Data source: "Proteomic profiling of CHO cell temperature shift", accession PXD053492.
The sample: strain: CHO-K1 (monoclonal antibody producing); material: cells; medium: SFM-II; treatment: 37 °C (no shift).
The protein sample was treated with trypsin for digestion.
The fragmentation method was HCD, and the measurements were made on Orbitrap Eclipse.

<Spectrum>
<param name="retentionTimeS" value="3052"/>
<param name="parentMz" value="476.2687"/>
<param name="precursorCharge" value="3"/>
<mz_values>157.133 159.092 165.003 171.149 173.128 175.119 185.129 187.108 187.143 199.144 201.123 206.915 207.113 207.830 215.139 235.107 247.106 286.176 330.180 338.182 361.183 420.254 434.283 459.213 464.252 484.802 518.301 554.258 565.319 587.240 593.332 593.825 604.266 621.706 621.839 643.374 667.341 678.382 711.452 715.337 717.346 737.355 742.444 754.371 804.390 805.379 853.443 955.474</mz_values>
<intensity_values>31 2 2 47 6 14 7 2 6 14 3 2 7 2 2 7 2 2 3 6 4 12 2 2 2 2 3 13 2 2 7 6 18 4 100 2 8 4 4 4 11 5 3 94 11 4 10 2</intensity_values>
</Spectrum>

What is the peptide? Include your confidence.
ALGGC[Carbamidomethyl]TRPNVILR
How sure: very strong, 99%

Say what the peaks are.
y1 175.119
y6 711.452
y7++ 434.283
y8++ 484.802
y10++ 593.332
y11++ 621.839
y12++ 678.382
b2 185.129
a2 157.133